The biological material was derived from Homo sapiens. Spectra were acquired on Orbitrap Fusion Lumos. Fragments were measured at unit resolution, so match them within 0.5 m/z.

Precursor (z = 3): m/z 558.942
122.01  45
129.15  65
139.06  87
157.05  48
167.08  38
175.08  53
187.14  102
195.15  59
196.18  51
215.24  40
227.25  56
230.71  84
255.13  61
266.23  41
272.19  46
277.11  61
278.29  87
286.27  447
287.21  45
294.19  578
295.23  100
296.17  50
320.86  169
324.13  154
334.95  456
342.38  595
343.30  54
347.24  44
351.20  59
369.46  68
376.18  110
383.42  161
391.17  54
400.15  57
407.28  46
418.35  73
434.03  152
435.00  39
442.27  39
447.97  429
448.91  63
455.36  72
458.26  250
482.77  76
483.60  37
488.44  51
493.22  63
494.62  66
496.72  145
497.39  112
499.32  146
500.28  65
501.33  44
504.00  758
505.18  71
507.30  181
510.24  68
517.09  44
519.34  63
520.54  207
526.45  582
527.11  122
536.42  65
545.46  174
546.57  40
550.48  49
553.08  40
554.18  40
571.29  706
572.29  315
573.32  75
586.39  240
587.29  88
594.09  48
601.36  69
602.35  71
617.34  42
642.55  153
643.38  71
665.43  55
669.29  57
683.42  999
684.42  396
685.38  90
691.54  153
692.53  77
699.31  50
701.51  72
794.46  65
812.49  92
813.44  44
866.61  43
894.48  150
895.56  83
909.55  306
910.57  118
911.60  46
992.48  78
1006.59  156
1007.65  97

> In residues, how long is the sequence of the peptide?
Length: 15 residues.

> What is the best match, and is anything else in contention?
RHPPT[Phospho]PPEPSGGLPR
Estimated confidence: high
Could also be: none in contention

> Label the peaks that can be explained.
129.15 a1; 175.08 y1; 266.23 a2; 272.19 y2; 286.27 b5-H3PO4(2+); 294.19 b2; 334.95 b6-H3PO4(2+); 342.38 y7(2+); 383.42 b7-H3PO4(2+); 391.17 b3; 442.27 y4; 447.97 b8-H3PO4(2+); 455.36 y9(2+); 496.72 b8(2+); 499.32 y5; 500.28 y5 isotope; 504.00 y10(2+); 507.30 y14(3+); 526.45 p-H3PO4(3+); 545.46 b9(2+) or y11-H3PO4(2+); 571.29 b5-H3PO4; 572.29 b5-H3PO4 isotope; 586.39 y6; 587.29 y6 isotope; 617.34 b11(2+); 642.55 y13-H3PO4(2+); 669.29 b5; 683.42 y7; 684.42 y7 isotope; 691.54 y13(2+); 812.49 y8; 813.44 y8 isotope; 894.48 b8-H3PO4; 895.56 b8-H3PO4 isotope; 909.55 y9; 910.57 y9 isotope; 992.48 b8; 1006.59 y10; 1007.65 y10 isotope

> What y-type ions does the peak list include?
y1, y2, y4, y5, y6, y7, y8, y9, y10, y13 and y14.

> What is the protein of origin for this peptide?
Gamma-aminobutyric acid type B receptor subunit 1 (GABBR1, Q9UBS5), residues 926 to 940.

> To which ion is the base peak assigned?
m/z 683.42 represents y7, namely the last 7 residues (PSGGLPR), charge 1+.